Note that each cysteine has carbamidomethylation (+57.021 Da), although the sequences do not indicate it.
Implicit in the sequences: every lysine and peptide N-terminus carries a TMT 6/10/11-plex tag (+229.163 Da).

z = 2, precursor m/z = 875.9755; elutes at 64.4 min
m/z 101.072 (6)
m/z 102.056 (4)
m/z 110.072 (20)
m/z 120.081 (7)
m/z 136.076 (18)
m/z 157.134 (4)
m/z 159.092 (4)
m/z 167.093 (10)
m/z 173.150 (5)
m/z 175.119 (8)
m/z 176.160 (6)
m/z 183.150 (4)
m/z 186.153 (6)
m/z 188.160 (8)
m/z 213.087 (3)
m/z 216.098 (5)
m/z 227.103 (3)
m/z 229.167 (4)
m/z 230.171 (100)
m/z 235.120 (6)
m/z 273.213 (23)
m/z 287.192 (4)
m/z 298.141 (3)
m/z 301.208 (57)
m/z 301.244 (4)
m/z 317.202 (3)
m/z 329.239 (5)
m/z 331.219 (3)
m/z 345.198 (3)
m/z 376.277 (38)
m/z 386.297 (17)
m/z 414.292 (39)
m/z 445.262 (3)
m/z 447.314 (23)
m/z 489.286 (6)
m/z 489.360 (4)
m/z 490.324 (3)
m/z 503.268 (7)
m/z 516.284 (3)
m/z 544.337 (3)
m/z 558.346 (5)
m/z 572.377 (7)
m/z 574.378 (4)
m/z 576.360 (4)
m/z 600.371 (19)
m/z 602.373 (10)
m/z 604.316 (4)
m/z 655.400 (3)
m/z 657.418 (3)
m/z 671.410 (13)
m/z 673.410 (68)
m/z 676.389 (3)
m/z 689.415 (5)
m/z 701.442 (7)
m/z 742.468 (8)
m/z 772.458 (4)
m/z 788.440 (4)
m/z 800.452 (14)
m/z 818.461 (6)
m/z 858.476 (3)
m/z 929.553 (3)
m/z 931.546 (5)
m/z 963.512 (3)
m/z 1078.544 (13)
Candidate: AIWAEYDPEAK
Probability correct: 0.99
Next best: none
Chemical formula: C76[13C]8H125N15[15N]2O23; Theoretical neutral mass: 1749.9343 Da; Mass error: +1.2 ppm; Matched intensity: 70%; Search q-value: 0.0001; Taxon: Mus musculus; Measured neutral mass: 1749.936 Da
Fragment ions:
immonium E 102.056
immonium Y 136.076
immonium W 159.092
internal DP 213.087
internal PE 227.103
whole tag 230.171
a1 273.213
internal PEA 298.141
b1 301.208
y1 376.277
a2 386.297
b2 414.292
y2 447.314
y3-H2O 558.346
a3 572.377
y3 576.360
b3 600.371
y4-H2O 655.400
b4 671.410
y4 673.410
a5 772.458
y5 788.440
b5 800.452
b6 963.512
b7 1078.544

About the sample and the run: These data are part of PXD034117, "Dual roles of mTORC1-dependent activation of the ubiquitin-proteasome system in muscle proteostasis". Species sampled: Mus musculus. The sample: material: skeletal muscle. Cleaved with trypsin. Instrument: Q Exactive HF.